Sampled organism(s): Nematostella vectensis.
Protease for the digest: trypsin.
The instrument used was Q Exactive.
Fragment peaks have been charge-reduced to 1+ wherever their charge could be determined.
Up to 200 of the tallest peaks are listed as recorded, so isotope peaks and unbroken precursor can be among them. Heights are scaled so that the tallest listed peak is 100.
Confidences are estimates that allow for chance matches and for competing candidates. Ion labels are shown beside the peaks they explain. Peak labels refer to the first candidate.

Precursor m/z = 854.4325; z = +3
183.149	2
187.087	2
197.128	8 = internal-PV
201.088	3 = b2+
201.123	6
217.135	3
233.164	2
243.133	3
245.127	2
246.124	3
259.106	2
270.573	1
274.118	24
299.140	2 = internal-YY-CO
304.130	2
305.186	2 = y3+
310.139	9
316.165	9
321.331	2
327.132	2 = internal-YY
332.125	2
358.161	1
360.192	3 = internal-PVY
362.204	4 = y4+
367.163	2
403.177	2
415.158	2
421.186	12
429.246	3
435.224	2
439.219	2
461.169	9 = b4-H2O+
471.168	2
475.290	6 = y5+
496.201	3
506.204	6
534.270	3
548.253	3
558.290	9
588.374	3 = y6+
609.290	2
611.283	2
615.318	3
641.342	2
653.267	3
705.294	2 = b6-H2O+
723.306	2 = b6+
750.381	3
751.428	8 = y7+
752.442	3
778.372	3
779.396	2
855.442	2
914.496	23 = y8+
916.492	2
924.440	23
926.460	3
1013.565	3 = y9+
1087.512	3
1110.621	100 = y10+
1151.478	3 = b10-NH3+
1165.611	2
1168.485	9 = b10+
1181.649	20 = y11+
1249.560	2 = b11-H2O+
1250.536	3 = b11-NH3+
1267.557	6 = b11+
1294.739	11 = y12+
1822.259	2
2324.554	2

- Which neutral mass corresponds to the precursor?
  The value is 2560.276 Da, the product of (m/z − 1.00728) and 3.

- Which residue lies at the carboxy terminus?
  That is lysine (K).

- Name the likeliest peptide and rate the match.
  EAYDMLTNTEVLAPVYYILGGTK (0.99)

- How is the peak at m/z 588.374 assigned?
  m/z 588.374 corresponds to y6+, i.e. the last 6 residues (ILGGTK), charge 1+.

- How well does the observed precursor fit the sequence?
  The deviation from the calculated m/z of 854.4330 is -0.6 ppm.

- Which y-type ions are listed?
  y3, y4, y5, y6, y7, y8, y9, y10, y11 and y12.

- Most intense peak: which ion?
  The signal at m/z 1110.621 is annotated y10+: the last 10 residues (PVYYILGGTK), charge 1+.